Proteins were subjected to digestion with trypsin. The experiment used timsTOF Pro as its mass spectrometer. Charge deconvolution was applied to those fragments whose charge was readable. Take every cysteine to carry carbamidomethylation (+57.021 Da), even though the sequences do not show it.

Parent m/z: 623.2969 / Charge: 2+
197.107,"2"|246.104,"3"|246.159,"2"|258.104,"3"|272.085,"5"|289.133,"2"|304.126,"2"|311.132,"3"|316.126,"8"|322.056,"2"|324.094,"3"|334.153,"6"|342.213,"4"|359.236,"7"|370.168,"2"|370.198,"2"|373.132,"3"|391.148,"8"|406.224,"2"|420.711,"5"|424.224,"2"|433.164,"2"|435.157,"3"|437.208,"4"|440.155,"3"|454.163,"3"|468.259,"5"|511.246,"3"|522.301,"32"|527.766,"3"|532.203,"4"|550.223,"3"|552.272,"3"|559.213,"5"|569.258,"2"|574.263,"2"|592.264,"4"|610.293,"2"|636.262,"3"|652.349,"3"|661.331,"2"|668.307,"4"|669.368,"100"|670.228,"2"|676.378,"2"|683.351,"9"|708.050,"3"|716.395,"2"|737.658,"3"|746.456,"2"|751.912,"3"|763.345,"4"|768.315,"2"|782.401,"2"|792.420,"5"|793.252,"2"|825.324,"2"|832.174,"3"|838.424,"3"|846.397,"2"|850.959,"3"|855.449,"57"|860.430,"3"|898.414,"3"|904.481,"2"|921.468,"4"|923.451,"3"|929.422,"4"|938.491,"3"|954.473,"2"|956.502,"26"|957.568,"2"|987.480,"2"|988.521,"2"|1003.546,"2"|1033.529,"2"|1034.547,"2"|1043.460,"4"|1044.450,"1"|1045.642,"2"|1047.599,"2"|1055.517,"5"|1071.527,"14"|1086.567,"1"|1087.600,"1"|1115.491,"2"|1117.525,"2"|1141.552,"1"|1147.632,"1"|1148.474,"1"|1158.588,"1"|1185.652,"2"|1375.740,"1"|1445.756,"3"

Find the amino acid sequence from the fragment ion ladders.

The uncharged mass of the precursor at m/z 623.2969 (2+) is 1244.579 Da.

The y-ion series, read from the C-terminus, with a start of 19.018 (water plus a proton):
y2 246.159: +227.141 = a gap that could be A + R, or L/I + N, or Q + V
y3 359.236: +113.077 = L/I
y4 522.301: +163.065 = Y
y5 669.368: +147.067 = F
y6 855.449: +186.081 = W
y7 956.502: +101.053 = T
y8 1071.527: +115.025 = D
The last y ion falls 174.06 short of MH+, which corresponds to tentatively S + S

So far the sequence reads [174.06 Da]DTWFYL[227.141 Da], with masses in place of the unread parts. Each L may be isoleucine.

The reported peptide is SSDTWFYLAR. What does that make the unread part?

The gap of 174.06 is SS, calculated 174.064.
The gap of 227.141 is AR, calculated 227.138.
Total: 1244.583 Da calculated, 1244.579 Da from the precursor.

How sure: firm
Assigned peaks: 246.159: y2+; 272.085: b3-H2O+; 334.153: internal-WF; 342.213: y3-NH3+; 359.236: y3+; 373.132: b4-H2O+; 391.148: b4+; 424.224: internal-FYL; 522.301: y4+; 559.213: b5-H2O+; 652.349: y5-NH3+; 669.368: y5+; 838.424: y6-NH3+; 855.449: y6+; 938.491: y7-H2O+; 956.502: y7+; 1071.527: y8+; 1141.552: y9-NH3+